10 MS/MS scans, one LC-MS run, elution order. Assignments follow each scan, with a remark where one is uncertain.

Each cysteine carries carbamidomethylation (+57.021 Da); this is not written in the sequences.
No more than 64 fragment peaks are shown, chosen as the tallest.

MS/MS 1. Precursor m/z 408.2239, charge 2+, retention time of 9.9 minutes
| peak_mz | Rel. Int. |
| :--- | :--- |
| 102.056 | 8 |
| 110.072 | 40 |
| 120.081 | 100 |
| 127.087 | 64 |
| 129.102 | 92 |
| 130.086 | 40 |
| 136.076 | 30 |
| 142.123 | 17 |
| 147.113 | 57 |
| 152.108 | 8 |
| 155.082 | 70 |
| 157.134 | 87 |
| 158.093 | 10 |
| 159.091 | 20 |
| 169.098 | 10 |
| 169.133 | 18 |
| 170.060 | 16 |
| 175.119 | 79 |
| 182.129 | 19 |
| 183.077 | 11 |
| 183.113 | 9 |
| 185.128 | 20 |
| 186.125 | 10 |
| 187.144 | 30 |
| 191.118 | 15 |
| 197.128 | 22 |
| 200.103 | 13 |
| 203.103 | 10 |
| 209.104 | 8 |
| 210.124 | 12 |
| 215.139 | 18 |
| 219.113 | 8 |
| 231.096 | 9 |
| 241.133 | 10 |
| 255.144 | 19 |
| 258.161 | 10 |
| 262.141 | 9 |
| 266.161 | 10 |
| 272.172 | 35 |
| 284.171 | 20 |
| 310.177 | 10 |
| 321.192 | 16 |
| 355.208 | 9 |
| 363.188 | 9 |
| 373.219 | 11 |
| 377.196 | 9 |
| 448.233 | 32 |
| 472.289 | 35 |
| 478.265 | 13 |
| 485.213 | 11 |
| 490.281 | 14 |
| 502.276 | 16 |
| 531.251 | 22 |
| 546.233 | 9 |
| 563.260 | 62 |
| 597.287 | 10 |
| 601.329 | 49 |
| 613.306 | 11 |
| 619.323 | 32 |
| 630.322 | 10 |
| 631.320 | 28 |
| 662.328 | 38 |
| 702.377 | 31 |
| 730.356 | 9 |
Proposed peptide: ALEFAHK
Probability correct: 99%
Assignments:
| m/z | ion |
|---|---|
| 120.081 | Imm-F |
| 129.102 | y1-H2O |
| 157.134 | a2 |
| 147.113 | y1 |
| 110.072 | Imm-H |
| 130.086 | y1-NH3 |
| 631.320 | y5 |
| 185.128 | b2 |
| 284.171 | y2 |
| 502.276 | y4 |
| 613.306 | y5-H2O |
| 485.213 | internal EFAH |
| 266.161 | y2-H2O |
| 355.208 | y3 |
| 102.056 | Imm-E |

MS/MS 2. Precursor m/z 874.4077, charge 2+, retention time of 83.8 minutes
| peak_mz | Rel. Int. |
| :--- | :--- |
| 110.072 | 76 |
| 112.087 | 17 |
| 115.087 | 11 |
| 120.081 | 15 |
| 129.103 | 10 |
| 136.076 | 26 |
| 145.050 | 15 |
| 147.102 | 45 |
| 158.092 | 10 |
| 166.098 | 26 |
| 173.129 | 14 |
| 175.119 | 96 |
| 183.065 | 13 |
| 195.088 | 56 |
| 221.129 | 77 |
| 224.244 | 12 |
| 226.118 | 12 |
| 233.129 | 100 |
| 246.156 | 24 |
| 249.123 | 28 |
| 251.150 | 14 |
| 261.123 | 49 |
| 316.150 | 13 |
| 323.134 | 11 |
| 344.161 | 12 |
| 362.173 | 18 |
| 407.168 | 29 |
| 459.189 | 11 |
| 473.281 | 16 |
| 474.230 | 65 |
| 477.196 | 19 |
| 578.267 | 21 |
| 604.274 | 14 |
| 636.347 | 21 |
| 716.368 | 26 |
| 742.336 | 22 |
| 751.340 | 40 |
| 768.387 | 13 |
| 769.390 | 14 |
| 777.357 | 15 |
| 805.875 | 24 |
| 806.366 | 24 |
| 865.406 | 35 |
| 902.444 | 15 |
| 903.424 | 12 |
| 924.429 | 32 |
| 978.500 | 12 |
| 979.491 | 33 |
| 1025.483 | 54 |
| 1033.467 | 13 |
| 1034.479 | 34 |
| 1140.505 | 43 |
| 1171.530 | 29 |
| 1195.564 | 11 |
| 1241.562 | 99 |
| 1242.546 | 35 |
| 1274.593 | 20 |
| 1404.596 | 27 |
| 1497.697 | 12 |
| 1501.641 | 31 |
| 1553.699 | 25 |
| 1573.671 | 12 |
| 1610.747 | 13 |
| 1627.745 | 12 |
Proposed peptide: HGPDGLHMWLEPSDR picked at isotope +1
Probability correct: 99%
Assignments:
| m/z | ion |
|---|---|
| 175.119 | y1 |
| 110.072 | Imm-H |
| 474.230 | y4 |
| 195.088 | b2 |
| 1034.479 | y8 13C |
| 407.168 | b4 |
| 716.368 | y6 |
| 112.087 | Imm-R-NH3 |
| 902.444 | y7 |
| 1033.467 | y8 |
| 158.092 | y1-NH3 |

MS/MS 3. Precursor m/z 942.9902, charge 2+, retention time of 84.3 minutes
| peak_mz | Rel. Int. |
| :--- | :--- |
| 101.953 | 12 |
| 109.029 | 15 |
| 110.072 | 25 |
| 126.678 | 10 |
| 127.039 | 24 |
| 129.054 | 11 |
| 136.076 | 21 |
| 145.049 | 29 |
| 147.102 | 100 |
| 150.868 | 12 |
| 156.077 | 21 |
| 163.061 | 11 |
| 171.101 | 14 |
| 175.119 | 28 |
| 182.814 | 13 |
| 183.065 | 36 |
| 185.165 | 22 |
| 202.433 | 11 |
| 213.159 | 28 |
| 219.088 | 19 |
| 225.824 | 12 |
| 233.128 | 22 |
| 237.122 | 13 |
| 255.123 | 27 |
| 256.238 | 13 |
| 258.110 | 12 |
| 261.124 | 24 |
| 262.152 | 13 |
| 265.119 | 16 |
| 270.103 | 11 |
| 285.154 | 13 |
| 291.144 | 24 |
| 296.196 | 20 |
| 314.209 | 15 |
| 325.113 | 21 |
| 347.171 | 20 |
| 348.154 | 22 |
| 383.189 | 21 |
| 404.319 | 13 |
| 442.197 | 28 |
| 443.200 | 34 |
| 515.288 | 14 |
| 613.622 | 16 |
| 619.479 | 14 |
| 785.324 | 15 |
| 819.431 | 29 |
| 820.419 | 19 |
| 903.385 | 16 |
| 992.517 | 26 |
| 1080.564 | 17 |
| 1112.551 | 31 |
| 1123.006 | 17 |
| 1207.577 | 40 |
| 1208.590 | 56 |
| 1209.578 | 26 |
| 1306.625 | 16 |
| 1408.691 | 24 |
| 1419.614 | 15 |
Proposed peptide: VITYTVTDTAGATSQISR picked at isotope +1
Probability correct: 40%
Also possible: VITYTVTDTAGATSQ(+0.98)ISR (35%)
The extra dalton could be deamidation or an isotope peak.
Assignments (top candidate):
| m/z | ion |
|---|---|
| 1208.590 | y12 13C |
| 1207.577 | y12 |
| 819.431 | y8 |
| 175.119 | y1 |
| 213.159 | b2 |
| 185.165 | a2 |
| 136.076 | Imm-Y |
| 296.196 | b3-H2O |
| 314.209 | b3 |
| 262.152 | y2 |

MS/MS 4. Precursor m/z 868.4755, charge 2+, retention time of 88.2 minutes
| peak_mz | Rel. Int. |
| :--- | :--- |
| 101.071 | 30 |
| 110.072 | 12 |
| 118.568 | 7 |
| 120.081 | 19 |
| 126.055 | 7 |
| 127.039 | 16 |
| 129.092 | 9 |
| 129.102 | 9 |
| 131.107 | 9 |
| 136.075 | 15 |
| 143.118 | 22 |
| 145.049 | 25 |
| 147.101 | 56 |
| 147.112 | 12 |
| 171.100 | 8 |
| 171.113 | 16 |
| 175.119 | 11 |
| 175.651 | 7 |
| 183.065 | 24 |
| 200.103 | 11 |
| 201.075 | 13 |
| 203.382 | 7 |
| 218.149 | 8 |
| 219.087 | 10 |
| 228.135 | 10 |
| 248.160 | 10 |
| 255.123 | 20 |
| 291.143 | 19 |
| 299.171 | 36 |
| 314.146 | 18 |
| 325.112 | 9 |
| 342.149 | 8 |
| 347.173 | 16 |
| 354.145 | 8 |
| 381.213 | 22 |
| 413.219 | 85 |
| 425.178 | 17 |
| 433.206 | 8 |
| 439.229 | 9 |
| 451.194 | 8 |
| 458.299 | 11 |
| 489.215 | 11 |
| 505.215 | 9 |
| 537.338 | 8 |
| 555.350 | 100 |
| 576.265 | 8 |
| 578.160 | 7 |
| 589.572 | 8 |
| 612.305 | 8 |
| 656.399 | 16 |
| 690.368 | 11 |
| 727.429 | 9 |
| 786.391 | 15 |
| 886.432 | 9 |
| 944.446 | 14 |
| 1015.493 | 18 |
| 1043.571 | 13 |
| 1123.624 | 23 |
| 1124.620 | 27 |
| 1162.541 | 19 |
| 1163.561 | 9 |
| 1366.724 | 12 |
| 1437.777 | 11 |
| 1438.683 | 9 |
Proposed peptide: AVQAGNAPDALATPPLTK picked at isotope +1
Probability correct: 95%
Assignments:
| m/z | ion |
|---|---|
| 555.350 | y5 |
| 299.171 | b3 |
| 101.071 | Imm-Q |
| 1124.620 | y11 13C |
| 1123.624 | y11 |
| 143.118 | a2 |
| 314.146 | internal AGNA |
| 656.399 | y6 |
| 171.113 | b2 |
| 147.112 | y1 |
| 458.299 | y4 |
| 248.160 | y2 |
| 727.429 | y7 |
| 1163.561 | b13-NH3 |
| 129.102 | y1-H2O |
| 537.338 | y5-H2O |
| 612.305 | b7 |

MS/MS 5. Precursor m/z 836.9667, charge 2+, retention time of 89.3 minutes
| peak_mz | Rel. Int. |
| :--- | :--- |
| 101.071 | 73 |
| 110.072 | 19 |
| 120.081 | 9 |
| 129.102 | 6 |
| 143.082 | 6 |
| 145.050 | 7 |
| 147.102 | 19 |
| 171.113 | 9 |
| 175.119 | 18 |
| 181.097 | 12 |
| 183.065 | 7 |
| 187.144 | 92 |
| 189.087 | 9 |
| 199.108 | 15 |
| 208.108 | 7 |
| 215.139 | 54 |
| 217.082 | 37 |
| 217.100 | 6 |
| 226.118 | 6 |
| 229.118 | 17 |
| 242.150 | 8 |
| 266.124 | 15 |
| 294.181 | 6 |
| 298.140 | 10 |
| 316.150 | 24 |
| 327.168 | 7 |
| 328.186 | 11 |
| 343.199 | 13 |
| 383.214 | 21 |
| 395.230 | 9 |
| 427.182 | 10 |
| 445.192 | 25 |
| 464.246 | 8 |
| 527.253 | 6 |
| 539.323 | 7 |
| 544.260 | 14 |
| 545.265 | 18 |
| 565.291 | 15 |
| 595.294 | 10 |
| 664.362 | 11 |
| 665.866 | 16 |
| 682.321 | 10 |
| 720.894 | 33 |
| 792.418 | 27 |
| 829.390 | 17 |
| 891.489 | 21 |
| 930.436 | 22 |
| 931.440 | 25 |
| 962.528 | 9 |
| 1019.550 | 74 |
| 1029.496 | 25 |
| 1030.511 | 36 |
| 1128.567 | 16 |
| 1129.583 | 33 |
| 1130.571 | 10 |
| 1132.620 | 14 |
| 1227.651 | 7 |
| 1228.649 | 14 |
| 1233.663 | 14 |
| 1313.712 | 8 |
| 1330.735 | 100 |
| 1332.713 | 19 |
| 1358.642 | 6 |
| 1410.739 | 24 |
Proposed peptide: TIQPTIGAVQVTTSTR
Probability correct: 99%
Assignments:
| m/z | ion |
|---|---|
| 1330.735 | y13 |
| 187.144 | a2 |
| 1019.550 | y10 |
| 101.071 | Imm-Q |
| 215.139 | b2 |
| 720.894 | y14-H2O++ |
| 792.418 | y7 |
| 891.489 | y8 |
| 175.119 | y1 |
| 665.866 | y13++ |
| 199.108 | internal PT |
| 565.291 | y5 |
| 1233.663 | y12 |
| 1132.620 | y11 |
| 343.199 | b3 |
| 181.097 | internal PT-H2O |
| 664.362 | y6 |
| 962.528 | y9 |
| 171.113 | internal IG |
| 189.087 | internal TS |
| 1313.712 | y13-NH3 |
| 464.246 | y4 |
| 242.150 | internal IQ |
| 327.168 | internal QPT |
| 226.118 | internal QP |

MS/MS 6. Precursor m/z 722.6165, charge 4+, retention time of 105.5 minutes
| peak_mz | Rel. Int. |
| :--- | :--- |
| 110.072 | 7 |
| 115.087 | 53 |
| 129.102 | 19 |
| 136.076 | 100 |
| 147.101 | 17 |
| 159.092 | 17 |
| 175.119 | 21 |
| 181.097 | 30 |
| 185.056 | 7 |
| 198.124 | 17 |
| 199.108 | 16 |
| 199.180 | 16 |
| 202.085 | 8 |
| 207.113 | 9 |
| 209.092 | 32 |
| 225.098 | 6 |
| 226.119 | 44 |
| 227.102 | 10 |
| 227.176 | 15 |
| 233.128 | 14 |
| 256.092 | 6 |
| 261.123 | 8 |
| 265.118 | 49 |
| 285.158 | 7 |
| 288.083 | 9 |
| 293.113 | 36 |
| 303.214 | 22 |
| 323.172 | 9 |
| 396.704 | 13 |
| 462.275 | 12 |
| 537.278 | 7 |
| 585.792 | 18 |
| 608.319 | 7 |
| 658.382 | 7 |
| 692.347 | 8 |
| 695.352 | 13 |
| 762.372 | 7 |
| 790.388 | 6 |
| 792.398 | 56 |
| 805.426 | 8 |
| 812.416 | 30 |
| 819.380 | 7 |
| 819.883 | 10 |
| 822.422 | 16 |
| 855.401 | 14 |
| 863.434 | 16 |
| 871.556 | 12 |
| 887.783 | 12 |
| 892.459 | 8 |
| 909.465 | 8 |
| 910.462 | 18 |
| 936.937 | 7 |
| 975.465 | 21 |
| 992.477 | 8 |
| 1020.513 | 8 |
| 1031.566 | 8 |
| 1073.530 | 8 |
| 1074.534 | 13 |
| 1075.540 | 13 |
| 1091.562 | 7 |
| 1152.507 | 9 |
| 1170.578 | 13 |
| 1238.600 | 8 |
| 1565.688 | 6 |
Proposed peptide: EPPQPPRPPVVKPEWCEAPSAYAQR picked at isotope +1
Probability correct: 90%
Assignments:
| m/z | ion |
|---|---|
| 136.076 | Imm-Y |
| 792.398 | y7 |
| 209.092 | b2-H2O |
| 812.416 | y21+++ |
| 175.119 | y1 |
| 975.465 | y9-NH3 |
| 159.092 | Imm-W |
| 863.434 | y8 |
| 199.108 | a2 |
| 695.352 | y6 |
| 396.704 | y7++ |
| 227.102 | b2 |
| 323.172 | internal PPQ |
| 1152.507 | y10 |
| 992.477 | y9 |
| 608.319 | y5 |
| 537.278 | y4 |

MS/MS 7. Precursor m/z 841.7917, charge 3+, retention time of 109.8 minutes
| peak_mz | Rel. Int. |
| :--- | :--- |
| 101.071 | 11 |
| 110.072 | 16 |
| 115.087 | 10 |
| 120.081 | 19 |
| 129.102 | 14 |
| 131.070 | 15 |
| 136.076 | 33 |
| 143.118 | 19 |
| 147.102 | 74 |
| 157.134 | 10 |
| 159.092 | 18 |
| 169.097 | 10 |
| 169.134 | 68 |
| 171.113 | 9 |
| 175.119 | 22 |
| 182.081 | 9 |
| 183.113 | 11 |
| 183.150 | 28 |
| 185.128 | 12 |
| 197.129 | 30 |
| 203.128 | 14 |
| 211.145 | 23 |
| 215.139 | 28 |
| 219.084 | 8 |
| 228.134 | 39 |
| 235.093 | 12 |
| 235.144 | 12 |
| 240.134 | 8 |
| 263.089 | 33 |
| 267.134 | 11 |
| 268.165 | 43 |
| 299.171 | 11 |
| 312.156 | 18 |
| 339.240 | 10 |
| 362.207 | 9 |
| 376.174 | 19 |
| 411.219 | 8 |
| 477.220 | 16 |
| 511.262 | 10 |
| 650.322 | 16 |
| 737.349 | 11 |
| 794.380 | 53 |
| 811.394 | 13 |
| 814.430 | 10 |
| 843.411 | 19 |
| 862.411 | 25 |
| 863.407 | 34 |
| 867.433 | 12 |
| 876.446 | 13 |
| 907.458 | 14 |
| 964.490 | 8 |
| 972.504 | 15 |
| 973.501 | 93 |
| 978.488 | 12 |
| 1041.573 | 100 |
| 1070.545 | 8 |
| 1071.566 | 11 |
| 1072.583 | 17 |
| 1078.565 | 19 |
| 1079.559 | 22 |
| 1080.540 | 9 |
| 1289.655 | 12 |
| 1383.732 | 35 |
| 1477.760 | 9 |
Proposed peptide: GLPVPLPPHHTSPITAIGSPYQSR picked at isotope +1
Probability correct: 99%
Assignments:
| m/z | ion |
|---|---|
| 973.501 | y18++ |
| 794.380 | y7 |
| 268.165 | b3 |
| 136.076 | Imm-Y |
| 175.119 | y1 |
| 1079.559 | y10 |
| 376.174 | internal HHT |
| 143.118 | a2 |
| 1078.565 | y20++ |
| 650.322 | y5 |
| 110.072 | Imm-H |
| 907.458 | y8 |
| 876.446 | y16++ |
| 867.433 | y16-H2O++ |
| 978.488 | y9 |
| 101.071 | Imm-Q |
| 737.349 | y6 |
| 171.113 | b2 |
| 1477.760 | y14 |
| 964.490 | y18-H2O++ |

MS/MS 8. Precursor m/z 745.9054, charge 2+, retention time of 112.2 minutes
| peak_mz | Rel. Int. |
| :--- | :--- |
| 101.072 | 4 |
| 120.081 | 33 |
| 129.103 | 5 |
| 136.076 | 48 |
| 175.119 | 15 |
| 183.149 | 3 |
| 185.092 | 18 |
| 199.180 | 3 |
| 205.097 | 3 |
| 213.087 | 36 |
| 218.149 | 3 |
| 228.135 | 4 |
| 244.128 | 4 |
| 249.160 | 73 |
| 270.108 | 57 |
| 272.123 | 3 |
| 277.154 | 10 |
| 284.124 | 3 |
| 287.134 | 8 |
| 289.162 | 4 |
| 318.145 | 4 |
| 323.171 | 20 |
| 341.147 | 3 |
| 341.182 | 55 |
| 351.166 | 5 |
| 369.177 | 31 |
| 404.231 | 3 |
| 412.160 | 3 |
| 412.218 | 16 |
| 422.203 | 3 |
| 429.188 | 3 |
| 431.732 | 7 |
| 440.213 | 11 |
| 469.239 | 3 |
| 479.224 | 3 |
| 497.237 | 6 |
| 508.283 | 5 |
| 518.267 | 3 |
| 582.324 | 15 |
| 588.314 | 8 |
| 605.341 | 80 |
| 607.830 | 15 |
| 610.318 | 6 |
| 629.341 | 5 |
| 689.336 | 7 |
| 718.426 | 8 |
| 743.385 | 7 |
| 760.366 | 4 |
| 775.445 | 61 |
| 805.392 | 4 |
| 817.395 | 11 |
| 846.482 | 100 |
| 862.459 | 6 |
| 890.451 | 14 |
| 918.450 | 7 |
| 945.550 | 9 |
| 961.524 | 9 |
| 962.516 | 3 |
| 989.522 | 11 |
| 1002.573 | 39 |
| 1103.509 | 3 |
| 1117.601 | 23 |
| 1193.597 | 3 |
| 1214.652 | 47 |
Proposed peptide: YIPDGVAGLPGYIR
Probability correct: 99%
Assignments:
| m/z | ion |
|---|---|
| 846.482 | y8 |
| 605.341 | y5 |
| 249.160 | a2 |
| 775.445 | y7 |
| 270.108 | internal PDG |
| 136.076 | Imm-Y |
| 1214.652 | y12 |
| 1002.573 | y10 |
| 213.087 | internal PD |
| 369.177 | internal PDGV |
| 1117.601 | y11 |
| 185.092 | internal PD-CO |
| 175.119 | y1 |
| 607.830 | y12++ |
| 440.213 | internal PDGVA |
| 277.154 | b2 |
| 945.550 | y9 |
| 588.314 | y5-NH3 |
| 718.426 | y6 |
| 497.237 | internal PDGVAG |
| 508.283 | y4 |
| 228.135 | internal GVA |
| 318.145 | internal PGY |
| 272.123 | internal DGV |

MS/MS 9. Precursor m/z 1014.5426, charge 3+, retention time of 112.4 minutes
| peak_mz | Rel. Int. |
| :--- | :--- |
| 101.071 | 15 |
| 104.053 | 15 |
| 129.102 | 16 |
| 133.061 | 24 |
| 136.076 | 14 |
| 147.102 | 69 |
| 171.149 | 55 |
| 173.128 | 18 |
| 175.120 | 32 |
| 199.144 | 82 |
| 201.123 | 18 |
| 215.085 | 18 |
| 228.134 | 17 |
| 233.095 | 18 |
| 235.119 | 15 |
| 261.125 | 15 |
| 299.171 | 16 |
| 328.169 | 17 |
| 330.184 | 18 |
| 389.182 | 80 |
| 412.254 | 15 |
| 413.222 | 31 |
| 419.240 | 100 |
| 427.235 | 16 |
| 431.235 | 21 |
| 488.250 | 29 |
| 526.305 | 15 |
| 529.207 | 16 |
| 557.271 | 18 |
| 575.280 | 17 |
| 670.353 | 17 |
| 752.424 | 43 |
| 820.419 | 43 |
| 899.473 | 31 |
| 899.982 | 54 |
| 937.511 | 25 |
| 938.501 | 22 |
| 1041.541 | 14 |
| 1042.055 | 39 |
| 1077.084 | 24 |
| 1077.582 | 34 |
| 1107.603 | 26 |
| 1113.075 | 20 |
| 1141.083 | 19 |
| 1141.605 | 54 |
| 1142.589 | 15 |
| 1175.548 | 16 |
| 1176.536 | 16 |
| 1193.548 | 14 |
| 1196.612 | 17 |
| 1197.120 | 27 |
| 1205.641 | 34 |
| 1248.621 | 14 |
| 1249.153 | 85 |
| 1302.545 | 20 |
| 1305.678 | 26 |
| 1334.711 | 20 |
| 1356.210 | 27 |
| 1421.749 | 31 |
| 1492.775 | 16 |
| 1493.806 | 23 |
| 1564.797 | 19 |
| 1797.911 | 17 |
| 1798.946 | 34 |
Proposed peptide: VVMTLSQGAAGGGLPHAASGGIGLGGAPHVPFR picked at isotope +2
Probability correct: 60%
Also possible: VVMTLSQ(+0.98)GAAGGGLPHAASGGIGLGGAPHVPFR picked at isotope +1 (30%)
The extra dalton could be deamidation or an isotope peak.
Assignments (top candidate):
| m/z | ion |
|---|---|
| 419.240 | y3 |
| 199.144 | b2 |
| 171.149 | a2 |
| 899.982 | y19++ 13C |
| 752.424 | y6 |
| 1077.582 | y24++ 13C |
| 175.120 | y1 |
| 413.222 | b4-H2O |
| 899.473 | y19++ |
| 1421.749 | y15 |
| 1197.120 | y27-NH3++ 13C |
| 1107.603 | y11 |
| 937.511 | y9 |
| 1077.084 | y24++ |
| 431.235 | b4 |
| 1334.711 | y14 |
| 1141.083 | y26++ |
| 330.184 | b3 |
| 1196.612 | y27-NH3++ |
| 228.134 | internal GGL |
| 299.171 | internal LGGA |
| 1492.775 | y16 |
| 526.305 | b5-H2O |
| 101.071 | Imm-Q |
| 104.053 | Imm-M |
| 1041.541 | y23++ |

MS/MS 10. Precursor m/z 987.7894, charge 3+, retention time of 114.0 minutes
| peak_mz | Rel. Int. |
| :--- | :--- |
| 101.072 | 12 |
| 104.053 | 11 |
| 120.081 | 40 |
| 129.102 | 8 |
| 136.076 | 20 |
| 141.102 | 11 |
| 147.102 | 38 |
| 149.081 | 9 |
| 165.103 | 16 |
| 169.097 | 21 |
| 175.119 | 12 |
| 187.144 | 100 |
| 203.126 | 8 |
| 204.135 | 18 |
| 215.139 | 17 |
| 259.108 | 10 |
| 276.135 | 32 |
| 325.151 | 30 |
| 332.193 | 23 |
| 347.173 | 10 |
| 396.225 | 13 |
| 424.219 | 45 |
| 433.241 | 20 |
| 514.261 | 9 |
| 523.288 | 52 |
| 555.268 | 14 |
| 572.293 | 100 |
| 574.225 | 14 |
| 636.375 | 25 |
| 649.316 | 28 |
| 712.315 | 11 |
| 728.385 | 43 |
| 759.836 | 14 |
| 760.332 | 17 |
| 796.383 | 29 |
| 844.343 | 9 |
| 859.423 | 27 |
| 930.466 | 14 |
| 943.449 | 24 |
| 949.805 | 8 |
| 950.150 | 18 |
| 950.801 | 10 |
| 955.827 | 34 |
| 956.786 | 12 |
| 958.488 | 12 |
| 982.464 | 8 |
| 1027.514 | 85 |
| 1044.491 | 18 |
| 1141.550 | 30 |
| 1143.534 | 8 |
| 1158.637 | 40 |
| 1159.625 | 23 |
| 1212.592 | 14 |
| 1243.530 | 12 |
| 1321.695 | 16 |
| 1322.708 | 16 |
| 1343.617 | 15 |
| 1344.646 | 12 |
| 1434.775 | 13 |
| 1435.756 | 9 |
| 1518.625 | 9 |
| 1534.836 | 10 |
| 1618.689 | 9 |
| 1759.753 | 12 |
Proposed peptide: FQAGEAAVHADEYEVMANPAMGVPGGWR picked at isotope +1
Probability correct: 99%
Assignments:
| m/z | ion |
|---|---|
| 572.293 | y5 |
| 1027.514 | y10 |
| 728.385 | y7 |
| 120.081 | Imm-F |
| 276.135 | b2 |
| 1141.550 | y11 |
| 859.423 | y8 |
| 136.076 | Imm-Y |
| 760.332 | b14++ 13C |
| 1343.617 | y13 |
| 555.268 | y5-NH3 |
| 1212.592 | y12 |
| 930.466 | y9 |
| 759.836 | b14++ |
| 175.119 | y1 |
| 101.072 | Imm-Q |
| 104.053 | Imm-M |
| 347.173 | b3 |
| 259.108 | b2-NH3 |
| 1518.625 | b14 |
| 514.261 | y10++ |
| 982.464 | b10 |
| 1143.534 | y21++ |

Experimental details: Organism(s): Chlamydomonas reinhardtii. Digest: trypsin. Spectra were recorded on Q Exactive HF using HCD fragmentation.